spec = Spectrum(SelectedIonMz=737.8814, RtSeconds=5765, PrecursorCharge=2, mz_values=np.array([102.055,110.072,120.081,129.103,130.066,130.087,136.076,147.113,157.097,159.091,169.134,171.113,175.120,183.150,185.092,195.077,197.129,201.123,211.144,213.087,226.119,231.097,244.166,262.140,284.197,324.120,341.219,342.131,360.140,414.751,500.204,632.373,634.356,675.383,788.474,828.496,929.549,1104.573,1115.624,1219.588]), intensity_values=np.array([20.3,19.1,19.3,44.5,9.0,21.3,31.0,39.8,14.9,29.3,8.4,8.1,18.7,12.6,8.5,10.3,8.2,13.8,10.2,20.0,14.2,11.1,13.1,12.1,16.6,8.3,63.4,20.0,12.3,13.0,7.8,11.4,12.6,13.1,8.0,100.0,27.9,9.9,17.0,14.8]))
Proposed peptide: ETEWTPVTK(cm)LGR
How sure: medium, 70%
Precursor neutral mass: 1473.748 Da
Identified fragments: 102.055 a(1); 159.091 imm W; 175.120 y(1); 213.087 b(2)-H2O; 231.097 b(2); 342.131 b(3)-H2O; 360.140 b(3); 414.751 y(7)++; 632.373 y(5); 828.496 y(7); 929.549 y(8); 1115.624 y(9)

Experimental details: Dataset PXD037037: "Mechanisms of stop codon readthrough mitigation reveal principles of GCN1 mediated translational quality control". The study covers Caenorhabditis elegans and Homo sapiens. Proteins were proteolysed with trypsin. Spectra from Q Exactive HF, fragmentation method HCD.